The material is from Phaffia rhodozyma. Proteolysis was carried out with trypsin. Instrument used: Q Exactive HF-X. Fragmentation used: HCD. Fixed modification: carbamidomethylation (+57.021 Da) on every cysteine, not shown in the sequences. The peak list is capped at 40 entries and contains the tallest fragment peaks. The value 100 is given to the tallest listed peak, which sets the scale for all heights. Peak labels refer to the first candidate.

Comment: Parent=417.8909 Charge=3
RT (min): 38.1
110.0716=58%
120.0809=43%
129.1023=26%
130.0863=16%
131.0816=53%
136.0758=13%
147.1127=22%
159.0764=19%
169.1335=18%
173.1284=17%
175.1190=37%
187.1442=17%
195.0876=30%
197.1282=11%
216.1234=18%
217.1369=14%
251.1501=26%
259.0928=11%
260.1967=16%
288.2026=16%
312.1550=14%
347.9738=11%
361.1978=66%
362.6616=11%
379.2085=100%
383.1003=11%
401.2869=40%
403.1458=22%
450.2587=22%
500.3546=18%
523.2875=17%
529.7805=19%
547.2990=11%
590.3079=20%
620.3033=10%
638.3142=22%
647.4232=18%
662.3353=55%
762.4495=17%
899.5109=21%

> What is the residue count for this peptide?
Residue count: 11.

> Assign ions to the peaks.
- 175.1190: y1
- 288.2026: y2
- 401.2869: y3
- 500.3546: y4
- 647.4232: y5
- 762.4495: y6
- 899.5109: y7
- 450.2587: y7²⁺
- 547.2990: y9²⁺
- 159.0764: b2
- 131.0816: a2
- 110.0716: immonium H
- 120.0809: immonium F

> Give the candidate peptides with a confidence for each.
SAGHHDFVIIR, 99%

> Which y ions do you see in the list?
y1, y2, y3, y4, y5, y6, y7 and y9.

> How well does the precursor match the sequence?
The error is -0.9 ppm relative to the theoretical m/z of 417.8913.

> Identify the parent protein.
Allantoicase (A0A0F7SUX7), residues 238 to 248.